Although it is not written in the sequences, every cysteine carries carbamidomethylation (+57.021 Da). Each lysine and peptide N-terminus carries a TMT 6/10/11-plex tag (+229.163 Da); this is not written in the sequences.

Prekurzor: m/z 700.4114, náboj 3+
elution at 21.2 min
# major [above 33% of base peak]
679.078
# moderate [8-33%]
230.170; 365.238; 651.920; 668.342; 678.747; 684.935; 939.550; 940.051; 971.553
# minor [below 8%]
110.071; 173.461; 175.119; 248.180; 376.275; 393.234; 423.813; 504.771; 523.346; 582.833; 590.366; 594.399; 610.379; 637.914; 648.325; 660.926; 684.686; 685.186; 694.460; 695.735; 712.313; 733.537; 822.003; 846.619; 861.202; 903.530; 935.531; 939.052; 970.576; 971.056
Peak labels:
| m/z | ion |
|---|---|
| 376.275 | y1 +K |
| 733.537 | y2 +K |
| 846.619 | y3 +L |
| 423.813 | y3²⁺ |
| 594.399 | y7²⁺ |
| 637.914 | y8²⁺ +S |
| 694.460 | y9²⁺ +L |
| 393.234 | b1 +Y |
| 712.313 | b4 +M(+15.99)GD |
| 648.325 | b4-CH4SO |
| 365.238 | a1 |
| 679.078 | precursor-CH4SO³⁺ |
| 230.170 | tag ion |
Sequence: YM(+15.99)GDLSGGQVLKK - 90%
PTMs: oxidation on M2
Chemical formula: C85[13C]12H162N19[15N]3O26S
Calculated monoisotopic mass: 2098.2065 Da
Mass error: +2.8 ppm
Matched intensity: 51%
Cleavages seen: 7 of 12
Protein match: Heme oxygenase 2 (HMOX2, P30519)
Taxon: Homo sapiens
Order not shown by the fragments: M2-D4, G7-V10

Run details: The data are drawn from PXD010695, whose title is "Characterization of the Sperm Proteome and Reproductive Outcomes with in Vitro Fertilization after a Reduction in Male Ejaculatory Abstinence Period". This sample is of Homo sapiens origin. Sample conditions: material: sperm from semen; clinical group: normal. Digestion was done with trypsin. The fragmentation method was HCD, and the measurements were made on Orbitrap Fusion.